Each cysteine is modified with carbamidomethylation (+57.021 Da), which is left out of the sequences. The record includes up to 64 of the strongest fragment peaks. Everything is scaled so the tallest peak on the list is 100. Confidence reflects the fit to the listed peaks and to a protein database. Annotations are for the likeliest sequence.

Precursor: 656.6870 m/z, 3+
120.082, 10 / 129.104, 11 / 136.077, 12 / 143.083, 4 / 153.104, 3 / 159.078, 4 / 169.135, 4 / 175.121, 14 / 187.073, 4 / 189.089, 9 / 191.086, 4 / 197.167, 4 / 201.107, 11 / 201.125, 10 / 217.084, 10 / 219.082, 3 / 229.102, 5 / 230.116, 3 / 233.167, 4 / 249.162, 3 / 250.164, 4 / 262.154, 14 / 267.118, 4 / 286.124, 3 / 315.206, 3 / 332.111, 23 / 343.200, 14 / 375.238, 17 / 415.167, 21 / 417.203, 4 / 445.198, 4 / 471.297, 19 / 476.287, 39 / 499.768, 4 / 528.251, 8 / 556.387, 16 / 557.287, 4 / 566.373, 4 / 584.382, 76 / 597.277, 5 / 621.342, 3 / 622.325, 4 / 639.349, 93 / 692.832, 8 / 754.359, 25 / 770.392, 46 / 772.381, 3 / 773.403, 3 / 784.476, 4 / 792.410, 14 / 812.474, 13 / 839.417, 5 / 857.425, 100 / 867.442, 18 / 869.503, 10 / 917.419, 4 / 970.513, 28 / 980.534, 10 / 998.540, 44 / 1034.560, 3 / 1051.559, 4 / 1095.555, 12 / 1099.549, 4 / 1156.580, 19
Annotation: 175.121 y1 +R | 262.154 y2 +S | 375.238 y3 +L | 476.287 y4 +T | 639.349 y5 +Y | 770.392 y6 +M | 857.425 y7 +S | 970.513 y8 +L | 1099.549 y9 +E | 1156.580 y10 +G | 692.832 y12 2+ +PM | 471.297 b5 | 584.382 b6 +I | 812.474 b8 +PM | 869.503 b9 +G | 998.540 b10 +E | 499.768 b10 2+ | 621.342 y5-H2O | 622.325 y5-NH3 | 839.417 y7-H2O | 566.373 b6-H2O | 980.534 b10-H2O | 556.387 a6 | 784.476 a8 | 159.078 int. TG | 187.073 int. GE | 191.086 int. SM-CO | 201.107 int. PM-CO | 201.125 int. LS | 219.082 int. SM | 229.102 int. PM | 230.116 int. TGA | 286.124 int. PMG | 343.200 int. ITGA | 415.167 int. PMGE | 528.251 int. PMGEL | 136.077 imm(Y)
Leading candidate: KITGAIPMGELSMYTLSR, high
Modified residues: none | Calculated mass: 1967.0220 Da | Cleavages seen: 12 of 17 | Measured neutral mass: 1967.039 Da | Order not shown by the fragments: K1-A5, P7-M8

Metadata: The sample is from Homo sapiens. Dissociation method: HCD.